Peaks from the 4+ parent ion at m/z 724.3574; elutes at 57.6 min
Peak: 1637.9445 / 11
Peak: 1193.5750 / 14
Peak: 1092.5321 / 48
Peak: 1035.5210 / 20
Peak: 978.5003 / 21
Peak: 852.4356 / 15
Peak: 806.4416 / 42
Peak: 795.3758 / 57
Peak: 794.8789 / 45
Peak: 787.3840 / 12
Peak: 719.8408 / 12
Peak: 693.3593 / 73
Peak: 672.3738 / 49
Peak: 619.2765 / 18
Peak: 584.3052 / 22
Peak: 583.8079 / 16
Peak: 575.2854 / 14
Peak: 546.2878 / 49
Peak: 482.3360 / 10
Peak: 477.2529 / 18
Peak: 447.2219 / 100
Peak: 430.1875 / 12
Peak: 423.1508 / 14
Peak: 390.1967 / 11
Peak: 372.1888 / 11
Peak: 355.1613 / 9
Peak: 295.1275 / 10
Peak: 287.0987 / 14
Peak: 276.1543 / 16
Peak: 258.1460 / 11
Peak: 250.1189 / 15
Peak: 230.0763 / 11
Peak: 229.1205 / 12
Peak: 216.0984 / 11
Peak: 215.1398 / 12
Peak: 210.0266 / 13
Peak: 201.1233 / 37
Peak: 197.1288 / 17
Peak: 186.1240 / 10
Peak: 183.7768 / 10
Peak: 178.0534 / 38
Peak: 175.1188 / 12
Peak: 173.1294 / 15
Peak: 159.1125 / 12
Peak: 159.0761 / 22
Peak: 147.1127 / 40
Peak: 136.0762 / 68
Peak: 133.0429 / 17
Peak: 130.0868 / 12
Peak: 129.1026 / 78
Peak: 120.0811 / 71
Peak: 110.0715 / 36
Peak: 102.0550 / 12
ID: RISN[Deamidated]SRHTVNYGSDLTGGGDLFVGNEK, 90%; or RISNSRHTVN[Deamidated]YGSDLTGGGDLFVGNEK, 5%
Modified residues: deamidation on N4
Chemical formula: C122H192N38O44
Calculated mass: 2893.3955 Da
Precursor error: +1.7 ppm
Explained intensity: 82%
Protein: Keratin, type I cytoskeletal 20 (KRT20, P35900)
Position in protein: 45-71
Observed mass: 2893.400 Da
Ion assignments under the best match:
102.0550,imm E
110.0715,imm H
120.0811,imm F
129.1026,y1-H2O
130.0868,y1-NH3
136.0762,imm Y
147.1127,y1
159.0761,internal-TG
173.1294,internal-IS-CO
197.1288,internal-LT-H2O
201.1233,internal-IS
215.1398,internal-LT
216.0984,internal-TGG
229.1205,internal-DL
230.0763,internal-GGD
258.1460,y2-H2O
276.1543,y2
287.0987,internal-GGGD
372.1888,y3-H2O
390.1967,y3
423.1508,internal-YGSD
430.1875,y4-NH3
447.2219,y4
477.2529,b8(2+)
546.2878,y5
575.2854,b10-NH3(2+)
583.8079,b10(2+)
584.3052,b10(2+) isotope
693.3593,y6
719.8408,parent-H2O(4+)
794.8789,b14(2+)
795.3758,b14(2+) isotope
806.4416,y7
852.4356,b7
978.5003,y9
1035.5210,y10
1092.5321,y11
1193.5750,y12

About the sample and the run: Species of origin: Homo sapiens. Recorded for this sample: material: colon tissue; method: LC-MS/MS, Q Exactive HF. Fragmented by HCD.